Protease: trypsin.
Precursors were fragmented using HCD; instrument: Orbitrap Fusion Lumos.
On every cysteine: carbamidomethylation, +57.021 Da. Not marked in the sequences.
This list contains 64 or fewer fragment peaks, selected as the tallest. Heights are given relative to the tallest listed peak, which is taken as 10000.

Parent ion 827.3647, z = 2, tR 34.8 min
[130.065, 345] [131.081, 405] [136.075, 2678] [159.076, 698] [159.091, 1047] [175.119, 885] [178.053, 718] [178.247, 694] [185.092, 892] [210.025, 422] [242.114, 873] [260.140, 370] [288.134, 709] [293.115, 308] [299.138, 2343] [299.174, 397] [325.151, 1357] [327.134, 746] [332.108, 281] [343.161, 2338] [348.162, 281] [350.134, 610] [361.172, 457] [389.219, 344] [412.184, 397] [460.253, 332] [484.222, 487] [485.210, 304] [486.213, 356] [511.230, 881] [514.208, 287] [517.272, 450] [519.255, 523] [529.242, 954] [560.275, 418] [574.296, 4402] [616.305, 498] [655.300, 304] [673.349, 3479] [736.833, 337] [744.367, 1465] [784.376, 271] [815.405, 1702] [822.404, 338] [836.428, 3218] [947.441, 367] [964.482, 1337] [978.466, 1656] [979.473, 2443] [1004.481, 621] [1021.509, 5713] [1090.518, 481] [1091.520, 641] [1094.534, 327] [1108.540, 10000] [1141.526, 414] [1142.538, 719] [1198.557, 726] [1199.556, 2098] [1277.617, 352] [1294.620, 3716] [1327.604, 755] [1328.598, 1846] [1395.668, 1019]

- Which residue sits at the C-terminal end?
  R, that is, arginine.

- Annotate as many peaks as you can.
  136.075: Imm-Y
299.138: a2
299.174: y3
327.134: b2
519.255: y5
616.305: y6
655.300: y13-18^2+
736.833: y14-18^2+
744.367: y8
815.405: y9
978.466: y10
1141.526: y11
1198.557: y12
1327.604: y13

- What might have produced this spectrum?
  YYEGYYAAGPGYGGR[Label:13C(6)15N(4)]
Estimated confidence: 0.99

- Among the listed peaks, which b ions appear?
  b2.

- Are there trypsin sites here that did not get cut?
  None were missed.

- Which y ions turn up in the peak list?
  y3, y5, y6, y8, y9, y10, y11, y12 and y13.

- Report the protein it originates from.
  Lipoma-preferred partner (LPP, Q93052), residues 296 to 310.